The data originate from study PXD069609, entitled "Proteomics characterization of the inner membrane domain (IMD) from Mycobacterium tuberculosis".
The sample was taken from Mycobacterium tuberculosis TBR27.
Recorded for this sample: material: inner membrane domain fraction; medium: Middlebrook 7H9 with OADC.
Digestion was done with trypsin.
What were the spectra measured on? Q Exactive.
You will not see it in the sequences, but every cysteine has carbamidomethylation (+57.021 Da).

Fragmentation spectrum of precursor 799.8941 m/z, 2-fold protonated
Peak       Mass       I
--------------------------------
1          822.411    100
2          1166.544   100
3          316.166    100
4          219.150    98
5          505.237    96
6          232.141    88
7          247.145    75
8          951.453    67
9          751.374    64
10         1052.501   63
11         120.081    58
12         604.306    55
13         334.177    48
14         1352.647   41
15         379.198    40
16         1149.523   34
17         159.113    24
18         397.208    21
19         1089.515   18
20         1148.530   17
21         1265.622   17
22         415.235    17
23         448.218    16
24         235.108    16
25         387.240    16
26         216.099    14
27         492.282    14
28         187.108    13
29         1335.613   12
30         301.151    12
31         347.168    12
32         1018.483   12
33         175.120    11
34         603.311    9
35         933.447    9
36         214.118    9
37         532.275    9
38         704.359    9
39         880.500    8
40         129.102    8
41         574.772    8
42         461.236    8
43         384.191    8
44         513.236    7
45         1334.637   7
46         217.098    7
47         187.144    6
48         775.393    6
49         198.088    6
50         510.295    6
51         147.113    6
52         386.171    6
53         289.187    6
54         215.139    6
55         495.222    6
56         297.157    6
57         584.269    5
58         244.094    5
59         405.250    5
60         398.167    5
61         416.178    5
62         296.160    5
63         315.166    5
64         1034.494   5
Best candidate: VFSVNTEAFVGTDGR (confident)
Mods: none
Calculated monoisotopic mass: 1597.7736 Da
Share of listed intensity explained: 84%
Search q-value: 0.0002
Source protein: Glutamate synthase [NADPH] small chain (gltD, P9WN19)
Protein positions: 353-367
Species: Mycobacterium tuberculosis
Residues the ladder does not order: V1-F2
Fragment annotation: y8 at 822.411; y11 at 1166.544; b3-H2O at 316.166; a2 at 219.150; y5 at 505.237; y2 at 232.141; b2 at 247.145; y9 at 951.453; y7 at 751.374; y10 at 1052.501; imm F at 120.081; y6 at 604.306; b3 at 334.177; y13 at 1352.647; y11-NH3 at 1149.523; internal SV-CO at 159.113; y11-H2O at 1148.530; y12 at 1265.622; b4-H2O at 415.235; y4 at 448.218; internal FS at 235.108; internal NT at 216.099; internal SV at 187.108; y13-NH3 at 1335.613; internal SVN at 301.151; y3 at 347.168; y1 at 175.120; y9-H2O at 933.447; internal VN at 214.118; y11-H2O²⁺ at 574.772; y13-H2O at 1334.637; internal FS-H2O at 217.098; internal NT-H2O at 198.088; internal VNT-H2O at 297.157; internal NTEA at 416.178; internal VNT at 315.166; y10-H2O at 1034.494